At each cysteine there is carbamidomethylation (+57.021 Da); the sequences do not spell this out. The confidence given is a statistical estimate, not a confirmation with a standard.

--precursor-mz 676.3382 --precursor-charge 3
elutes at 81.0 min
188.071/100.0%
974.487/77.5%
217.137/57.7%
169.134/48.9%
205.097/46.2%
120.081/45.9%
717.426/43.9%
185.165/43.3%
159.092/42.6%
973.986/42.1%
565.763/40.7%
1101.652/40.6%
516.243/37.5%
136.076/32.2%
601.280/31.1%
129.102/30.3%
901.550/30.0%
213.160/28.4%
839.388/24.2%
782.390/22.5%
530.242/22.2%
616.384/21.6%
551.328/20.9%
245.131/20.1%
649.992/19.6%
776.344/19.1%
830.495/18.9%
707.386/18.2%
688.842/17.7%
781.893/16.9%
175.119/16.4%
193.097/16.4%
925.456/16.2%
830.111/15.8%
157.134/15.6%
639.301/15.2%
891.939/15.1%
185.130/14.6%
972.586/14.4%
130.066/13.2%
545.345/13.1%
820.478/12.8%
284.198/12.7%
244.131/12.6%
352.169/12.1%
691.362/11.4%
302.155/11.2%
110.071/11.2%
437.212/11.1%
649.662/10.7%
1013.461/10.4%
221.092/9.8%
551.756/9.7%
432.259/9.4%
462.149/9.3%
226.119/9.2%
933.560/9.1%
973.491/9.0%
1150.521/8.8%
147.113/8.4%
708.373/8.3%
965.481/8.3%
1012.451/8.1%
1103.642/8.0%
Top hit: LMGYSDSGDPALLHLFYK
P(correct): 90%
Elemental formula: C94H139N21O27S
Intensity explained: 26%
Bond coverage: 8 of 17
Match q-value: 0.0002
Protein: N-acylglucosamine 2-epimerase (Renbp, P82343)
Species: Mus musculus
Observed mass: 2025.993 Da
Cleavage: one end was not made by the enzyme
Stretches of unproven order: L1-M2, S5-D9, P10-A11, H14-Y17
Annotation: 110.071 = H immonium; 120.081 = F immonium; 129.102 = y1-18; 136.076 = Y immonium; 147.113 = y1; 217.137 = a2; 245.131 = b2; 302.155 = b3; 551.328 = y9^2; 707.386 = y5; 781.893 = y14^2; 782.390 = y14^2 isotope; 820.478 = y6; 891.939 = y16^2; 933.560 = y7; 1101.652 = y9

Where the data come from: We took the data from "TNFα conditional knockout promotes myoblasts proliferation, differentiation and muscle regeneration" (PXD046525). Sampled organism(s): Mus musculus. Experimental condition: material: primary myoblasts; genotype: floxed control (Tnf flox); time: 2 days differentiation; extract: cytoplasmic protein fraction. Digestion protease: trypsin. How were the spectra acquired? On Orbitrap Exploris 480, using HCD.